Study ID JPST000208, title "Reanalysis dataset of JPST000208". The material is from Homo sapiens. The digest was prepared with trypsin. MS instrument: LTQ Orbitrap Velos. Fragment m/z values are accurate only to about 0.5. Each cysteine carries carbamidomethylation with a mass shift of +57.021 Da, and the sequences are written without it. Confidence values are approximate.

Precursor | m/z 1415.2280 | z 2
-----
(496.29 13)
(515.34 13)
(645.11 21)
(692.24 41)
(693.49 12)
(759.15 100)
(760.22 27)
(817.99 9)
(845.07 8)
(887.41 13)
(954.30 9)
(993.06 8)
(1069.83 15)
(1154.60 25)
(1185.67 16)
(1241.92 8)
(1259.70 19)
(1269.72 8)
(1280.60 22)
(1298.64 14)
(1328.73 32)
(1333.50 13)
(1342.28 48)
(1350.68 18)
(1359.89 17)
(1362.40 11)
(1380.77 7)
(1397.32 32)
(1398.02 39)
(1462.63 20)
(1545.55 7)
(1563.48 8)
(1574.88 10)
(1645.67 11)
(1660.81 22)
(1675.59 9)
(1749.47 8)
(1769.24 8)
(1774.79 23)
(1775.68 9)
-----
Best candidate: RNEDEDSPNKLYTLVTYVPVTTFK - almost certain
Modified residues: none | Molecular formula: C127H197N31O42 | Calculated mass: 2828.4232 Da | Mass error: +6.4 ppm | Matched intensity: 54% | Bonds covered: 10 of 23 | From protein: Large ribosomal subunit protein eL31 (RPL31, P62899) | Residues whose order the peaks leave open: R1-D4, E5-D6, S7-K10, Y12-L14, Y17-V18, P19-V20, T21-F23
Fragment ions: y4 = 496.29 | y6 = 692.24 | y8 = 954.30 | y10 = 1154.60 | b4 = 515.34 | b6 = 759.15 | b10 = 1185.67 | b11 = 1298.64 | b14 = 1675.59 | b15 = 1774.79 | b18++ = 1069.83 | b23++ = 1342.28 | y12-H2O = 1350.68 | b11-H2O = 1280.60 | b13-NH3 = 1545.55 | b6 isotope = 760.22 | b15 isotope = 1775.68